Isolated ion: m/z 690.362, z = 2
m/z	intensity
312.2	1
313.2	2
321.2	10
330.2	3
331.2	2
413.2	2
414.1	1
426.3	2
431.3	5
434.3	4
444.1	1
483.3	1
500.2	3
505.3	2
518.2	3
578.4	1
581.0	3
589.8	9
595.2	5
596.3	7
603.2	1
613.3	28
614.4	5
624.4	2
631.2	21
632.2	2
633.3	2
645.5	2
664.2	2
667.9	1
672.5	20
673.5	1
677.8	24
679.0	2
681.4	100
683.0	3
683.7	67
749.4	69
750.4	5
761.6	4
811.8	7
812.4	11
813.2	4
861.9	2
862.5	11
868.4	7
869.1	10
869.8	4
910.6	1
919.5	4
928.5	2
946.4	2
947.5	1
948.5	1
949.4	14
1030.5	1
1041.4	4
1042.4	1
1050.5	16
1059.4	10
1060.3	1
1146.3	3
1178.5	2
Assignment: NSQTSIPFALSSK (0.99)
Mods: none
Chemical formula: C60H98N16O21
Calculated mass: 1378.7092 Da
Backbone bonds with an ion: 7 of 12
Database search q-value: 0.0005
Source protein: Alpha-D-xyloside xylohydrolase (SAMN02745229_02850, A0A1M5ZZU1)
Taxon: Butyrivibrio fibrisolvens
Measured neutral mass: 1378.709 Da
Residues the ladder does not order: N1-S2, P7-A9, S11-K13
Ion assignments: 321.2 y3 | 330.2 b3 | 431.3 b4 | 434.3 y4 | 500.2 b5-H2O | 518.2 b5 | 589.8 y11²⁺ | 613.3 b6-H2O | 631.2 b6 | 632.2 b6 iso1 | 681.4 precursor-H2O²⁺ | 749.4 y7 | 750.4 y7 iso1 | 862.5 y8 | 946.4 b9 | 947.5 b9 iso1 | 949.4 y9 | 1041.4 b10-H2O | 1042.4 b10-H2O iso1 | 1050.5 y10 | 1059.4 b10 | 1060.3 b10 iso1 | 1178.5 y11

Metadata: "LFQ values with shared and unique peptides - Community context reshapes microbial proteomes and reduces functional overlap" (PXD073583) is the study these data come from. Cell pellets sonicated, proteins separated by SDS-PAGE with in-gel digestion, or S-Trap plus basic pH reversed-phase fractionation for pairwise pellets; supernatants enriched with StrataClean beads then gel. C18 nanoLC, CID data-dependent MS/MS on LTQ Orbitrap, Velos Pro or Elite. Experimental condition: medium: YCFA medium. Digestion enzyme: trypsin. Frag. method: CID. Fragment tolerance: 0.5 m/z.